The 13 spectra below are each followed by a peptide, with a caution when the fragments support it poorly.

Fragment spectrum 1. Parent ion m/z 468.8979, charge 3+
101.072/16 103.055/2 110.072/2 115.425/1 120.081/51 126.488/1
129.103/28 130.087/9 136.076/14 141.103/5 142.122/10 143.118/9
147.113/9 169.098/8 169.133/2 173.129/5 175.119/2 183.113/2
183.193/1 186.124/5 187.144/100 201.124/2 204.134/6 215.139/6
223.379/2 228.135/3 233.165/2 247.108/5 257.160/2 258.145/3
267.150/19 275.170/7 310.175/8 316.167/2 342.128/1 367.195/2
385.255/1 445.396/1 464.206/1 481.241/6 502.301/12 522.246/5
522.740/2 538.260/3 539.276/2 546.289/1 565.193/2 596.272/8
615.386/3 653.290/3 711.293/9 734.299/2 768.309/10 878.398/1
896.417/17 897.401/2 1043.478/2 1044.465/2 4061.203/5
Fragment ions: 147.113 [y1 +K], 310.175 [y2 +Y], 481.241 [y4 +GN], 596.272 [y5 +D], 711.293 [y6 +D], 896.417 [y7 +K(cam)], 1043.478 [y8 +F], 522.246 [y8²⁺], 215.139 [b2 +TI], 129.103 [y1-H2O], 130.087 [y1-NH3], 464.206 [y4-NH3], 878.398 [y7-H2O], 187.144 [a2], 120.081 [immonium F], 136.076 [immonium Y]
Rank 1: TIFFK(cam)DDGNYK
Chance of being right: 50%
Also possible: TIFFKD(cam)DGNYK, probability 10%; TIFFKDD(cam)GNYK, probability 10%
The peaks do not settle the modification site.

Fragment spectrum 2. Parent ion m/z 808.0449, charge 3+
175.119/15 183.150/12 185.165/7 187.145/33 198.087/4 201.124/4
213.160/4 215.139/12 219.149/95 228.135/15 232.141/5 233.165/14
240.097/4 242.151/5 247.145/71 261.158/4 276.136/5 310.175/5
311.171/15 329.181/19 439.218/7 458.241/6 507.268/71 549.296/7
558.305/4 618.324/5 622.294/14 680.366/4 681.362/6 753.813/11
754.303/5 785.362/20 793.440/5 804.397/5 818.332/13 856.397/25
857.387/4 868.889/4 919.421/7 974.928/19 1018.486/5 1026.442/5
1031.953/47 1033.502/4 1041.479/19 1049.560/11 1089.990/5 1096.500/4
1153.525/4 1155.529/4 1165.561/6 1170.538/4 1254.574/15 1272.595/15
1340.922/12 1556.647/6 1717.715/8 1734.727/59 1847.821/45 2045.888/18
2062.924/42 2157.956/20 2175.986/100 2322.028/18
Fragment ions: 175.119 [y1 +R], 232.141 [y2 +G], 507.268 [y4 +FQ], 622.294 [y5 +D], 785.362 [y6 +Y], 856.397 [y7 +A], 1041.479 [y9 +GQ], 753.813 [y13²⁺], 818.332 [y14²⁺ +E], 1734.727 [y15 +V], 1847.821 [y16 +I], 974.928 [y17²⁺ +T], 1031.953 [y18²⁺ +N], 2175.986 [y19 +L], 247.145 [b2 +VF], 2062.924 [b18], 1717.715 [y15-NH3], 2157.956 [y19-H2O], 1153.525 [y20-NH3²⁺], 2045.888 [b18-NH3], 219.149 [a2], 185.165 [int(IV-CO)], 187.145 [int(TI-CO)], 213.160 [int(IV)], 215.139 [int(TI)], 228.135 [int(LN)], 233.165 [int(FL-CO)], 261.158 [int(FL)], 276.136 [int(FQ)], 311.171 [int(LNT-H2O)], 329.181 [int(LNT)]
Rank 1: VFLNTIVEGEEQGQAYDFQGR + a sodium ion in place of a proton (+21.982 Da) (site open)
Chance of being right: 90%

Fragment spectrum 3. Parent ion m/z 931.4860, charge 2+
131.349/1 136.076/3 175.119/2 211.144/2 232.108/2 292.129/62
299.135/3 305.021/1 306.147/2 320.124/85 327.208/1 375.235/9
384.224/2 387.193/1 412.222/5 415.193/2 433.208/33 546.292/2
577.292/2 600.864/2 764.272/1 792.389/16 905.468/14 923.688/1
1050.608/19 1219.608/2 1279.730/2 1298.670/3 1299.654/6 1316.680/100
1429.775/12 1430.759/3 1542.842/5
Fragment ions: 175.119 [y1 +R], 375.235 [y3 +LS], 577.292 [y5 +SD], 792.389 [y7 +SQ], 905.468 [y8 +I], 1316.680 [y12], 1429.775 [y13 +L], 1542.842 [y14 +L], 320.124 [b2 +(cam)-DF], 433.208 [b3 +L], 546.292 [b4 +L], 1298.670 [y12-H2O], 1299.654 [y12-NH3], 415.193 [b3-H2O], 292.129 [a2], 211.144 [int(LP)], 299.135 [int(PSN)], 412.222 [int(LPSN)]
Rank 1: (cam)-DFLLPSNIISQSDLSR
Chance of being right: 60%
Also possible: D(cam)FLLPSNIISQSDLSR, probability 10%
The peaks do not settle the modification site.

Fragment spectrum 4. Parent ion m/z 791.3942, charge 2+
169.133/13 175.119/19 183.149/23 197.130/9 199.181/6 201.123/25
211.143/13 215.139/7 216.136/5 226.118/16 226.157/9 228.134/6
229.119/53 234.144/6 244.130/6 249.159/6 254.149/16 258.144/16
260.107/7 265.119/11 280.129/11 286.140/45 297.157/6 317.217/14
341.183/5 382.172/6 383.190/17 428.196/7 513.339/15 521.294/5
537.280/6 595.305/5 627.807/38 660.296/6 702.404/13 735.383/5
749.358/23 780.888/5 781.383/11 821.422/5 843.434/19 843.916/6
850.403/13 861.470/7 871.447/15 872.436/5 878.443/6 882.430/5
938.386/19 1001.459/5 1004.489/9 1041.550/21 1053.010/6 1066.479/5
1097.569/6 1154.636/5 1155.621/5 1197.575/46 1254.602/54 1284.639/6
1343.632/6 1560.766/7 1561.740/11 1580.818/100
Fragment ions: 317.217 [y2 +K(cam)L], 595.305 [y4 +YD], 1001.459 [y7 +ENY], 1254.602 [y10 +PGV], 627.807 [y10²⁺], 229.119 [b2 +VE], 428.196 [y6-NH3²⁺], 201.123 [a2], 254.149 [int(VPG)], 286.140 [int(GVE)], 383.190 [int(EVPG)], 660.296 [int(PGVENY)]
Rank 1: VEVPGVENYYDK(cam)L
Chance of being right: 40%

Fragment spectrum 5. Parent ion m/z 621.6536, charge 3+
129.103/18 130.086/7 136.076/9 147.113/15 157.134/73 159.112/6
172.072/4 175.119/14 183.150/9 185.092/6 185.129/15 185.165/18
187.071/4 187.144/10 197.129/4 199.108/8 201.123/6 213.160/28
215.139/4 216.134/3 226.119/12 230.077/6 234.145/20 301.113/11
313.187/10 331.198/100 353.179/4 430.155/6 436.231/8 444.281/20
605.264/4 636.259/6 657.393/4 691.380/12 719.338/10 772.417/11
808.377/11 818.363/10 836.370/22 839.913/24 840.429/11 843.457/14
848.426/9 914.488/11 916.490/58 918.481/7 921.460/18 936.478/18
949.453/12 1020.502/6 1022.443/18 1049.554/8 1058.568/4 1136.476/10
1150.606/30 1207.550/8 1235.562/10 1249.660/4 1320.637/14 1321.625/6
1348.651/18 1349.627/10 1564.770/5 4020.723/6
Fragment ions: 147.113 [y1 +K], 234.145 [y2 +S], 331.198 [y3 +P], 444.281 [y4 +L], 657.393 [y6 +NV], 772.417 [y7 +D], 843.457 [y8 +A], 914.488 [y9 +A], 1564.770 [y15], 839.913 [y16²⁺ +N], 185.129 [b2 +AI], 636.259 [b6], 836.370 [b8 +VT], 949.453 [b9 +L], 1020.502 [b10 +A], 129.103 [y1-H2O], 130.086 [y1-NH3], 216.134 [y2-H2O], 313.187 [y3-H2O], 818.363 [b8-H2O], 157.134 [a2], 808.377 [a8], 921.460 [a9], 172.072 [int(NG)], 185.092 [int(PS)], 185.165 [int(VL-CO)], 187.071 [int(AD)], 187.144 [int(TL-CO)], 197.129 [int(TL-H2O)], 201.123 [int(VT)], 213.160 [int(VL)], 215.139 [int(TL)], 230.077 [int(DN)], 301.113 [int(ADN)]
Rank 1: AINGEEVTLAADNVLPSK with a sodium ion in place of a proton (+21.982 Da) (unlocalised)
Chance of being right: 90%
Protein match: Thioredoxin domain-containing protein (BJF96_g6890, A0A2J8CVA9)

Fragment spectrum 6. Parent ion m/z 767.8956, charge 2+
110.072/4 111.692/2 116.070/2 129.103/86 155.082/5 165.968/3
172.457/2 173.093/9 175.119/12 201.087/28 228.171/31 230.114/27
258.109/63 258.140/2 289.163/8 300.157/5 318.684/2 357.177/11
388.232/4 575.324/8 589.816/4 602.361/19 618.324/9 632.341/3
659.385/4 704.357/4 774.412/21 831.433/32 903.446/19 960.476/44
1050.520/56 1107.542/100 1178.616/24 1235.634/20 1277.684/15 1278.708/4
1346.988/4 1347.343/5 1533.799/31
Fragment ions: 175.119 [y1 +R], 289.163 [y2 +N], 388.232 [y3 +V], 602.361 [y5 +TL], 774.412 [y7 +GD], 903.446 [y8 +E], 1050.520 [y9 +F], 1178.616 [y10 +K], 589.816 [y10²⁺], 1277.684 [y11 +V], 258.109 [b2 +(cam)-AE], 357.177 [b3 +V], 632.341 [b5 +KF], 230.114 [a2]
Rank 1: (cam)-AEVKFEGDTLVNR
Chance of being right: 35%
Also possible: AEVKFEGD(cam)TLVNR, probability 30%; AE(cam)VKFEGDTLVNR, probability 10%
The peaks do not settle the modification site.

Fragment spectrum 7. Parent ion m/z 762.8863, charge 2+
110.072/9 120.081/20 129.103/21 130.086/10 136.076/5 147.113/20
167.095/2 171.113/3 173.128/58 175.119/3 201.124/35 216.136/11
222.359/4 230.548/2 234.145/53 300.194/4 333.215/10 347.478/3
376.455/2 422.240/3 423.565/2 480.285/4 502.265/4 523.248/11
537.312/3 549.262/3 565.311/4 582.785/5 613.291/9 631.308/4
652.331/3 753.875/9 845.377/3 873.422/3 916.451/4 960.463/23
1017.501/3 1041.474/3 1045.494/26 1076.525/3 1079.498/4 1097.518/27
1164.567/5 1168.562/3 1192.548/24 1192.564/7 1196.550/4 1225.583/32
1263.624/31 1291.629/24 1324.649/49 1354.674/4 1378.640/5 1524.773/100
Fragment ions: 147.113 [y1 +K], 234.145 [y2 +S], 333.215 [y3 +V], 480.285 [y4 +F], 631.308 [y5 +E(na)], 873.422 [y7 +IE], 960.463 [y8 +S], 1097.518 [y9 +H], 549.262 [y9²⁺], 1168.562 [y10 +A], 1225.583 [y11 +G], 613.291 [y11²⁺], 1324.649 [y12 +V], 201.124 [b2 +SI], 300.194 [b3 +V], 565.311 [b6 +GAH], 652.331 [b7 +S], 1045.494 [b10 +IEE(na)], 523.248 [b10²⁺], 1192.564 [b11 +F], 1291.629 [b12 +V], 1378.640 [b13 +S], 129.103 [y1-H2O], 130.086 [y1-NH3], 216.136 [y2-H2O], 1079.498 [y9-H2O], 173.128 [a2], 537.312 [a6], 1017.501 [a10], 1164.567 [a11], 753.875 [prec-H2O²⁺], 1524.773 [prec], 110.072 [immonium H], 120.081 [immonium F]
Rank 1: SIVGAHSIEEFVSK with a sodium ion in place of a proton (+21.982 Da) (unlocalised)
Chance of being right: 90%

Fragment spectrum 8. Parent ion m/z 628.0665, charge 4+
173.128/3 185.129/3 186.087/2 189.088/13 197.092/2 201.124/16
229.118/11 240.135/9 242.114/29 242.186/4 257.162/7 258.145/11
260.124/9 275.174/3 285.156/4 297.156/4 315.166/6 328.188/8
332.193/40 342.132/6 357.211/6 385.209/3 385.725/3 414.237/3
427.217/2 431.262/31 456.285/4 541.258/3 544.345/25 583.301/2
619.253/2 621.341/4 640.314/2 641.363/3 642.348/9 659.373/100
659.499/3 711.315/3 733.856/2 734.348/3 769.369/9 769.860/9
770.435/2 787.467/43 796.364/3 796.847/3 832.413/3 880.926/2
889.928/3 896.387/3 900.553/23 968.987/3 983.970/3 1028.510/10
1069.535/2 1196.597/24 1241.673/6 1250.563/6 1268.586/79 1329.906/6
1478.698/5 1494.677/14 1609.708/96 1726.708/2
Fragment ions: 275.174 [y2 +QK], 332.193 [y3 +G], 431.262 [y4 +V], 544.345 [y5 +I], 659.373 [y6 +D], 787.467 [y7 +K], 900.553 [y8 +I], 1241.673 [y11 +PED], 621.341 [y11²⁺], 189.088 [b2 +ST], 260.124 [b3 +A], 1268.586 [b12], 1494.677 [b14 +PE], 1609.708 [b15 +D], 257.162 [y2-H2O], 258.145 [y2-NH3], 315.166 [y3-NH3], 414.237 [y4-NH3], 641.363 [y6-H2O], 642.348 [y6-NH3], 770.435 [y7-NH3], 385.725 [y7-NH3²⁺], 242.114 [b3-H2O], 1250.563 [b12-H2O], 173.128 [int(IS-CO)], 185.129 [int(AI)], 186.087 [int(GQ)], 201.124 [int(IS)], 229.118 [int(DI)], 242.186 [int(IK)], 285.156 [int(VGQ)], 328.188 [int(DIV)], 342.132 [int(PED)], 357.211 [int(DIK)], 385.209 [int(DIVG)], 456.285 [int(KDIV)]
Rank 1: STAISLFGQLPDPEDIKDIVGQK, carrying a calcium ion in place of two protons (+37.947 Da) at an undetermined site
Chance of being right: 90%
Protein match: Elongation factor 2 (BJF96_g2398, A0A2J8CTE7)

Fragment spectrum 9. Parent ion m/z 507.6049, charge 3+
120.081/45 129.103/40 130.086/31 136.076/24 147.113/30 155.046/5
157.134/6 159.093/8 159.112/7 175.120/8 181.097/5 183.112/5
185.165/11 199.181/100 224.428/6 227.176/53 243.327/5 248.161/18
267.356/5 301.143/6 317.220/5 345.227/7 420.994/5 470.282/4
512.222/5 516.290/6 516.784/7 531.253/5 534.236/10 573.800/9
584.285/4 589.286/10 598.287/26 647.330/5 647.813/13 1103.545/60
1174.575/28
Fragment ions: 147.113 [y1 +K], 248.161 [y2 +T], 598.287 [y11²⁺], 227.176 [b2 +LL], 1103.545 [b10], 1174.575 [b11 +A], 129.103 [y1-H2O], 130.086 [y1-NH3], 589.286 [y11-H2O²⁺], 199.181 [a2]
Rank 1: LLVPSINVNDAVTK plus a calcium ion in place of two protons (+37.947 Da), site not determined
Chance of being right: 40%

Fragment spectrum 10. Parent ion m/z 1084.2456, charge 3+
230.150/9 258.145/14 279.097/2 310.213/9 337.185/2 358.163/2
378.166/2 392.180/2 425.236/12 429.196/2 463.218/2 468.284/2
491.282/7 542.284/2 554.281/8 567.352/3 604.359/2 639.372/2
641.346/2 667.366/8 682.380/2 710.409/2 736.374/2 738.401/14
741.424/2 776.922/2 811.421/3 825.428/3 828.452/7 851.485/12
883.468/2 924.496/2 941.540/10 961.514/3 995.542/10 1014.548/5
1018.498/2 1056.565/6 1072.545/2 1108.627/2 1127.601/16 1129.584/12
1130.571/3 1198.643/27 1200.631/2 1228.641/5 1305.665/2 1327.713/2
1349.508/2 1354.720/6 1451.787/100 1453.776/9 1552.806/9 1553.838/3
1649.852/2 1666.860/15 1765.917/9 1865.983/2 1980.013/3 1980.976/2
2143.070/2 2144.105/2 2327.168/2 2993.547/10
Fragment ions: 491.282 [y5], 604.359 [y6 +I], 741.424 [y7 +H], 828.452 [y8 +S], 941.540 [y9 +L], 1056.565 [y10 +D], 1127.601 [y11 +A], 1198.643 [y12 +A], 1354.720 [y14 +GV], 1451.787 [y15 +P], 1552.806 [y16 +T], 776.922 [y16²⁺], 1666.860 [y17 +N], 1765.917 [y18 +V], 883.468 [y18²⁺], 1980.013 [y20 +DV], 2143.070 [y21 +Y], 2993.547 [y29], 258.145 [b2 +(cam)-LS], 468.284 [b4 +PL], 567.352 [b5 +V], 682.380 [b6 +D], 811.421 [b7 +E], 924.496 [b8 +L], 995.542 [b9 +A], 1108.627 [b10 +L], 1649.852 [y17-NH3], 825.428 [y17-NH3²⁺], 337.185 [b3-H2O], 230.150 [a2], 279.097 [int(YD)], 310.213 [int(PLV)], 358.163 [int(DEL)], 378.166 [int(YDV)], 392.180 [int(LYD)], 425.236 [int(PLVD)], 429.196 [int(DELA)], 463.218 [int(ALYD)], 554.281 [int(PLVDE)], 667.366 [int(PLVDEL)]
Rank 1: (cam)-LSPLVDELALYDVVNTPGVAADLSHISSVAK
Chance of being right: 70%

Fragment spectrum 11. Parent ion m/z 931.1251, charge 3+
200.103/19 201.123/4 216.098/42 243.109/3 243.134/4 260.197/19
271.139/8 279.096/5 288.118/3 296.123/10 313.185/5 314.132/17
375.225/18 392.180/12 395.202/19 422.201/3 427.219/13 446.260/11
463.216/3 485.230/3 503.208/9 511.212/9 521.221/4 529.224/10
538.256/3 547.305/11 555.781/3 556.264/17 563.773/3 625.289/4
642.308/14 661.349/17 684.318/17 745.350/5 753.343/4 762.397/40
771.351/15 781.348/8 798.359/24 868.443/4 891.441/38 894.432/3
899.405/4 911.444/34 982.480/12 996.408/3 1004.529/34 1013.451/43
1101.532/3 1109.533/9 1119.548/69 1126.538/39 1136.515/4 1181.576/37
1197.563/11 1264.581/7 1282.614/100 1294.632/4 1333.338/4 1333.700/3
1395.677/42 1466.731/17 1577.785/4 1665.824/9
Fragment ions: 260.197 [y2 +LK], 375.225 [y3 +D], 446.260 [y4 +A], 547.305 [y5 +T], 661.349 [y6 +N], 762.397 [y7 +T], 891.441 [y8 +E], 1004.529 [y9 +L], 1119.548 [y10 +D], 1282.614 [y11 +Y], 1466.731 [y13 +AL], 1665.824 [y15 +AQ], 216.098 [b2 +(cam)-AS], 529.224 [b5 +PSE], 642.308 [b6 +L], 771.351 [b7 +E], 899.405 [b8 +Q], 1013.451 [b9 +N], 1126.538 [b10 +I], 1197.563 [b11 +A], 1101.532 [y10-H2O], 511.212 [b5-H2O], 753.343 [b7-H2O], 200.103 [int(AQ)], 243.109 [int(QN)], 243.134 [int(EL)], 271.139 [int(AQA)], 279.096 [int(YD)], 288.118 [int(TAD)], 296.123 [int(PSE-H2O)], 313.185 [int(IAQ)], 314.132 [int(PSE)], 392.180 [int(LYD)], 427.219 [int(PSEL)], 463.216 [int(ALYD)], 521.221 [int(YDLE)], 556.264 [int(PSELE)], 684.318 [int(PSELEQ)]
Rank 1: (cam)-ASPSELEQNIAQALYDLETNTADLK
Chance of being right: 55%

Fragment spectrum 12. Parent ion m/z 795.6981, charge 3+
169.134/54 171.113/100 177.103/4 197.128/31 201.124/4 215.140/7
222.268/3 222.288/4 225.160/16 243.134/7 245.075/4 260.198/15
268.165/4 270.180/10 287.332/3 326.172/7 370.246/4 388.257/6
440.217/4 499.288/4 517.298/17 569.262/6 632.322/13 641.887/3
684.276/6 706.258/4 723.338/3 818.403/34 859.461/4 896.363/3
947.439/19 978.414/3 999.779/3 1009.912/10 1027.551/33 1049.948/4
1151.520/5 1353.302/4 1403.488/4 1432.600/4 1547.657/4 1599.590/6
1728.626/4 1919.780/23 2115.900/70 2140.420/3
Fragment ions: 260.198 [y2 +LK], 388.257 [y3 +Q], 517.298 [y4 +E], 632.322 [y5 +D], 818.403 [y6 +W], 947.439 [y7 +E], 1151.520 [y9 +GF], 1547.657 [y13], 1919.780 [y16 +ENE], 2115.900 [y18 +PV], 171.113 [b2 +VA], 270.180 [b3 +V], 370.246 [y3-H2O], 499.288 [y4-H2O], 1049.948 [y18-NH3²⁺], 169.134 [int(VP-CO)], 197.128 [int(VP)], 245.075 [int(DE)], 268.165 [int(AVP)], 326.172 [int(PVE)], 706.258 [int(PVENED(na))]
Rank 1: VAVPVENEDGTTGFEWDEQLK and a sodium ion in place of a proton (+21.982 Da), position not fixed by the fragments
Chance of being right: 90%
Protein match: Acetyltransferase component of pyruvate dehydrogenase complex (BJF96_g5500, A0A366Q4P0)

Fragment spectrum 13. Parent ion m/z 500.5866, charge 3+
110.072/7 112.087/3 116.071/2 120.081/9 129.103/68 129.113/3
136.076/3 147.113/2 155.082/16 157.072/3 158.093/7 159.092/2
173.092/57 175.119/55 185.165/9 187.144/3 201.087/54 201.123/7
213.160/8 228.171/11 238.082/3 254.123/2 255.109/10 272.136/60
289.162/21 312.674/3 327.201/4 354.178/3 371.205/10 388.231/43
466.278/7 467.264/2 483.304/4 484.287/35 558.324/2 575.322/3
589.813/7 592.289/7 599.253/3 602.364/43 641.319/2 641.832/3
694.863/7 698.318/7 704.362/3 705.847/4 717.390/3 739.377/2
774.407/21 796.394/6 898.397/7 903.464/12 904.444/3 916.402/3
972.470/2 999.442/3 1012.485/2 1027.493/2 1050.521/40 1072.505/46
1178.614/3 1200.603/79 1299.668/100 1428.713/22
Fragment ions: 175.119 [y1 +R], 289.162 [y2 +N], 388.231 [y3 +V], 602.364 [y5 +TL], 739.377 [y6 +D(na)], 796.394 [y7 +G], 1072.505 [y9 +FE], 1200.603 [y10 +K], 1299.668 [y11 +V], 1428.713 [y12 +E], 201.087 [b2 +AE], 575.322 [b5 +VKF], 704.362 [b6 +E], 898.397 [b8 +GD(na)], 999.442 [b9 +T], 158.093 [y1-NH3], 272.136 [y2-NH3], 371.205 [y3-NH3], 483.304 [y4-H2O], 484.287 [y4-NH3], 592.289 [y10-NH3²⁺], 173.092 [a2], 185.165 [int(LV-CO)], 213.160 [int(LV)], 228.171 [int(VK)], 327.201 [int(LVN)], 112.087 [immonium R-NH3], 120.081 [immonium F], 129.113 [immonium R]
Rank 1: AEVKFEGDTLVNR plus a sodium ion in place of a proton (+21.982 Da), site not determined
Chance of being right: 90%
Protein match: Green fluorescent protein (GFP, P42212)

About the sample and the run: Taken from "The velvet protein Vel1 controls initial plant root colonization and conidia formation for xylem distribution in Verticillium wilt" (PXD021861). Sample origin: Verticillium dahliae JR2. Digestion protease: trypsin. Acquired on Q Exactive HF. Fragments with a clear isotope pattern were recalculated as singly charged ions.